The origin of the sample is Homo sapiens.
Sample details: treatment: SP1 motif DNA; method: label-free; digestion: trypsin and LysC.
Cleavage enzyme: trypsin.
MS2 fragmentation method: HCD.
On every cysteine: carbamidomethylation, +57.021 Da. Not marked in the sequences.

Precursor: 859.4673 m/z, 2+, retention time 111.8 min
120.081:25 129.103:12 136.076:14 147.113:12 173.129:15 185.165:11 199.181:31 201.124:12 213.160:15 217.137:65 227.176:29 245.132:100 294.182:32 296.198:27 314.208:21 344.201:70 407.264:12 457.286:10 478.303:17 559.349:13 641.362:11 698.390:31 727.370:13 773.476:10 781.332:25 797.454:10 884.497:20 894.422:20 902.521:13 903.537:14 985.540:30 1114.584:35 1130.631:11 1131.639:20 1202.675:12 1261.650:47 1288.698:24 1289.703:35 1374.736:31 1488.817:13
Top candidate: MLVLFETSVGYAIFK (0.99)
PTMs: none
Formula: C83H128N16O21S
Mass error: +2.3 ppm
Share of listed intensity explained: 63%
Bond coverage: 13 of 14
Species: Homo sapiens
Measured neutral mass: 1716.920 Da
Annotated peaks: 120.081 -> F immonium; 129.103 -> y_1-H2O; 136.076 -> Y immonium; 147.113 -> y_1; 185.165 -> int(LV-CO); 213.160 -> int(LV); 217.137 -> a_2; 245.132 -> b_2; 294.182 -> y_2; 344.201 -> b_3; 407.264 -> y_3; 457.286 -> b_4; 478.303 -> y_4; 641.362 -> y_5; 698.390 -> y_6; 797.454 -> y_7; 884.497 -> y_8; 985.540 -> y_9; 1114.584 -> y_10; 1261.650 -> y_11; 1374.736 -> y_12